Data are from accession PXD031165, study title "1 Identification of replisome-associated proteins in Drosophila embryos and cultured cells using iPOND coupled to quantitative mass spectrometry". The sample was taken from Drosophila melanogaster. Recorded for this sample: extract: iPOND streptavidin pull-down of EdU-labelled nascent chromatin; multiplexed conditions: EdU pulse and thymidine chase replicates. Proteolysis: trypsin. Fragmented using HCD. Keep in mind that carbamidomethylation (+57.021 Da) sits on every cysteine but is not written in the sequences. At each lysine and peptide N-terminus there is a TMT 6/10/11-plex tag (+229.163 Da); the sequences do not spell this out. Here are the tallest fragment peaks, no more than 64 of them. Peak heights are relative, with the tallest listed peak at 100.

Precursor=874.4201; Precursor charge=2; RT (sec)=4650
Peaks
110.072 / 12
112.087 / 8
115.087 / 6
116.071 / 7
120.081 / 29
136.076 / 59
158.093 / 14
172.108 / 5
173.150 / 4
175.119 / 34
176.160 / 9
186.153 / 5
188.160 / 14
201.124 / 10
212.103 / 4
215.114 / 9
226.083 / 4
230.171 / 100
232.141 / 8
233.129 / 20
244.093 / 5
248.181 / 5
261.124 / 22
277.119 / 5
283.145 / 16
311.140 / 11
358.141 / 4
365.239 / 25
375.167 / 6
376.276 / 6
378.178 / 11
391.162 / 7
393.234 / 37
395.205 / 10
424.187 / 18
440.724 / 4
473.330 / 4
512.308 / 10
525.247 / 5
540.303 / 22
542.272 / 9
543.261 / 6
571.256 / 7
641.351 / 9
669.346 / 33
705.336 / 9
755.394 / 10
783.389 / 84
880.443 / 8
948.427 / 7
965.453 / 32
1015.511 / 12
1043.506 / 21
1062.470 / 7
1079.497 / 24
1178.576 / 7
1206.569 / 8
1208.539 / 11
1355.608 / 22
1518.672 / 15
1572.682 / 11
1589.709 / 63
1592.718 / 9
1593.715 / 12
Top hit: YFENPYYFYGR, very strong
Precursor mass error: +0.7 ppm
Backbone bonds with an ion: 10 of 10
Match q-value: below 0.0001
Taxon: Drosophila melanogaster
Precursor neutral mass: 1746.826 Da
Residues whose order the peaks leave open: none
Peaks accounted for: immonium R-NH3 at 112.087; immonium F at 120.081; immonium Y at 136.076; y1-NH3 at 158.093; y1 at 175.119; internal-NP at 212.103; y2-NH3 at 215.114; internal-EN-H2O at 226.083; cleaved tag at 230.171; y2 at 232.141; internal-PY-CO at 233.129; internal-EN at 244.093; internal-PY at 261.124; internal-FE at 277.119; internal-YF-CO at 283.145; internal-YF at 311.140; a1 at 365.239; internal-NPY at 375.167; y3-NH3 at 378.178; internal-FEN at 391.162; b1 at 393.234; y3 at 395.205; internal-PYY at 424.187; a2 at 512.308; y4-NH3 at 525.247; b2 at 540.303; y4 at 542.272; internal-PYYF at 571.256; a3 at 641.351; b3 at 669.346; y5 at 705.336; a4 at 755.394; b4 at 783.389; b5 at 880.443; y7-NH3 at 948.427; y7 at 965.453; a6 at 1015.511; b6 at 1043.506; y8-NH3 at 1062.470; y8 at 1079.497; a7 at 1178.576; b7 at 1206.569; y9 at 1208.539; y10 at 1355.608